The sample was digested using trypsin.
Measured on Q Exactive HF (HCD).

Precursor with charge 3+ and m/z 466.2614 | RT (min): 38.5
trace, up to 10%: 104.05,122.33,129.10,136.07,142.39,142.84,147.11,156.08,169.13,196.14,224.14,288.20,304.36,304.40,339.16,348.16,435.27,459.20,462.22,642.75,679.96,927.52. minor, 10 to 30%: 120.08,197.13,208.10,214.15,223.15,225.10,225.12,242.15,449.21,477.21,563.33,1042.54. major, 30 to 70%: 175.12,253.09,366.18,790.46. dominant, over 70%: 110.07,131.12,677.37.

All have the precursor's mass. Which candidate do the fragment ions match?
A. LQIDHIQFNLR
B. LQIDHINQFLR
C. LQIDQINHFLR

The answer is B, LQIDHINQFLR. The b and y ions that match come to 7 for A, 9 for B and 6 for C.

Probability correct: 99%
Peaks accounted for:
y1: 175.12
y2: 288.20
y3: 435.27
y4: 563.33
y5: 677.37
y6: 790.46
y7: 927.52
y8: 1042.54
b2: 242.15
b2-H2O: 224.14
b2-NH3: 225.12
a2: 214.15
int DH-CO: 225.10
int DH: 253.09
int IDH: 366.18
imm H: 110.07
imm F: 120.08